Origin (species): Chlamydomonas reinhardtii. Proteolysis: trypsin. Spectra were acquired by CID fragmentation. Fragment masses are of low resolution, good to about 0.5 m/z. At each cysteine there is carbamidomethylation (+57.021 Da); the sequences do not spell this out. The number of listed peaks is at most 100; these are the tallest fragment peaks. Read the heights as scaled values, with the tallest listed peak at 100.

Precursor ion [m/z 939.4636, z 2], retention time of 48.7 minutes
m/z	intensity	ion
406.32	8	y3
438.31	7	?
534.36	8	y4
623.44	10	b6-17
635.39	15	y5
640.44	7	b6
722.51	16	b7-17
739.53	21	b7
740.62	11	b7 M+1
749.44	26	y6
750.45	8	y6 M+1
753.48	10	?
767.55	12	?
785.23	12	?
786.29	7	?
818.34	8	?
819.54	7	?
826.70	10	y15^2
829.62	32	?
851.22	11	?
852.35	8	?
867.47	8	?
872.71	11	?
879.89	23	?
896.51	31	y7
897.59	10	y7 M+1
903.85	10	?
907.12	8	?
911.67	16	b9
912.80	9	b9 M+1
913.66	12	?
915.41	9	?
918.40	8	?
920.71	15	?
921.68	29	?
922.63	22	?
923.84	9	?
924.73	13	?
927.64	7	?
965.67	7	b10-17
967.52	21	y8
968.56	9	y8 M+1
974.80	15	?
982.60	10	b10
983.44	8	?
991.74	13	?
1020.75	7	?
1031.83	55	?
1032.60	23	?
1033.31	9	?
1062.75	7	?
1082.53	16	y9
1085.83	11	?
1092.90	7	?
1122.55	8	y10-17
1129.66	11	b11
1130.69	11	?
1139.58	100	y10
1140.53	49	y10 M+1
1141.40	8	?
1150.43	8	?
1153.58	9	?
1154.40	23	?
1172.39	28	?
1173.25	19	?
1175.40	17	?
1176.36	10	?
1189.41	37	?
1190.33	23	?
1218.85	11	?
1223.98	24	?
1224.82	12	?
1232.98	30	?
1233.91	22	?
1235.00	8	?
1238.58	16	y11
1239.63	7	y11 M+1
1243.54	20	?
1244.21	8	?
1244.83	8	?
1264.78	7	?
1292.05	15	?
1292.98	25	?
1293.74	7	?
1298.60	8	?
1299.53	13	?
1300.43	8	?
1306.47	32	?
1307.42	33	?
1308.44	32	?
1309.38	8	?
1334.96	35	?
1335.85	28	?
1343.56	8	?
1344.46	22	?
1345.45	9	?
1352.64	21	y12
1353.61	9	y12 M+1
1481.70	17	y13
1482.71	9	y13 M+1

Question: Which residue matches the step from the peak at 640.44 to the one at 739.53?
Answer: The difference is 99.09, which corresponds to valine (V), residue mass 99.07.

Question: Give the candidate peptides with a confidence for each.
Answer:
#1 ILAVENVGDAFNTQACR: 0.99

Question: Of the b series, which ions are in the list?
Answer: b6, b7, b9, b10 and b11.